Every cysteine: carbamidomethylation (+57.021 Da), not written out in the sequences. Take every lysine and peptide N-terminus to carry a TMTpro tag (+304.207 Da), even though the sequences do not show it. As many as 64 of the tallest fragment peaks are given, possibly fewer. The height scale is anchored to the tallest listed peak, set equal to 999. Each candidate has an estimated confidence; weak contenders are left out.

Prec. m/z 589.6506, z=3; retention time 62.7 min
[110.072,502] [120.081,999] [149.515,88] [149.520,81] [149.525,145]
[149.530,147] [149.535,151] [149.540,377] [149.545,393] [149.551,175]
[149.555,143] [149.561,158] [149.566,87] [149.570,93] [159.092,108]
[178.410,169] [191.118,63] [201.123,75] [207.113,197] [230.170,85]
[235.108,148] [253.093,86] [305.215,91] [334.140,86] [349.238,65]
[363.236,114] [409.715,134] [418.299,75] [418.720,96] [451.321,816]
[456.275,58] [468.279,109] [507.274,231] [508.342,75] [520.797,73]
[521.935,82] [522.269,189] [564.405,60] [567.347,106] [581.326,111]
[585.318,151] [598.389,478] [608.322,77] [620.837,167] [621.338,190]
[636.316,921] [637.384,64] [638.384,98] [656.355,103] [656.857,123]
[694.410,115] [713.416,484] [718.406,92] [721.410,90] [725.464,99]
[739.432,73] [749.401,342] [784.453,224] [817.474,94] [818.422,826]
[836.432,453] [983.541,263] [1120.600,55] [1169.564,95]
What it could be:
1. SDEISFADFK, probability 90%
Mods: only the fixed ones; Backbone bonds with an ion: 8 of 9; Protein match: Rab3 GTPase-activating protein catalytic subunit (RAB3GAP1, Q15042); Position in protein: 62-71; Organism: Homo sapiens; Observed mass: 1765.930 Da
Matched peaks: y1+ +K = 451.321, y2+ +F = 598.389, y3+ +D = 713.416, y4+ +A = 784.453, b2+ +SD = 507.274, b3+ +E = 636.316, b4+ +I = 749.401, b5+ +S = 836.432, b8+ +FAD = 1169.564, b5-H2O+ = 818.422, a3+ = 608.322, a4+ = 721.410, IS internal = 201.123, SF-CO internal = 207.113, SF internal = 235.108, FAD internal = 334.140, Imm-F = 120.081, cleaved tag = 305.215

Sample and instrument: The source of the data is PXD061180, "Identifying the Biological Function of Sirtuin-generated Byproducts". organism=Homo sapiens. Conditions of this sample: strain: HCT116; material: cell lysate; extract: soluble fraction after 48-58 °C heat gradient; multiplexed treatments: water control, O-acetyl-ADP-ribose, ADP-ribose, nicotinamide, NAD, AMP (1 mM each). Proteolytic enzyme: trypsin. The spectra come from Orbitrap Fusion Lumos, and fragmentation was by HCD.